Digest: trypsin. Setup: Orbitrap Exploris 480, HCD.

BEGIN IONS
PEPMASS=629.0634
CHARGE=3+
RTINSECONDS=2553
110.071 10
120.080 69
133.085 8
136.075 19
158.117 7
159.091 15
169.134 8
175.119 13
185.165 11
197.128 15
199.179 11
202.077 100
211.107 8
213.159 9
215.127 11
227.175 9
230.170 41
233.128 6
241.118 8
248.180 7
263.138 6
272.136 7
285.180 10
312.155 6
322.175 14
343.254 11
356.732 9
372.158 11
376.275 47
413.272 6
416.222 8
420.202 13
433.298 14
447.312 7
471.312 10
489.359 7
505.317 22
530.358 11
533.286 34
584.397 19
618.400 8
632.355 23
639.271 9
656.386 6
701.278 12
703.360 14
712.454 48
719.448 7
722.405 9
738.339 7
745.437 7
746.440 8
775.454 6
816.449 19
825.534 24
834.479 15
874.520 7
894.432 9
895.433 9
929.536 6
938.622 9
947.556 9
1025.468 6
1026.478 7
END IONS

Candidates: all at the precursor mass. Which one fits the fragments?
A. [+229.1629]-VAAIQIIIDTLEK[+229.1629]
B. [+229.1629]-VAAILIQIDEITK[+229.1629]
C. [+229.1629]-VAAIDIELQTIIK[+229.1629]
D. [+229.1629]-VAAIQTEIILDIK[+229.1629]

[+229.1629]-VAAIQIIIDTLEK[+229.1629], candidate A. Match counts for b and y ions: 11 for A, 7 for B, 4 for C and 5 for D.

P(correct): 0.99
Assignments: [(376.275, "y1"), (505.317, "y2"), (618.400, "y3"), (719.448, "y4"), (834.479, "y5"), (947.556, "y6"), (471.312, "b3"), (584.397, "b4"), (712.454, "b5"), (825.534, "b6"), (938.622, "b7"), (230.170, "whole tag")]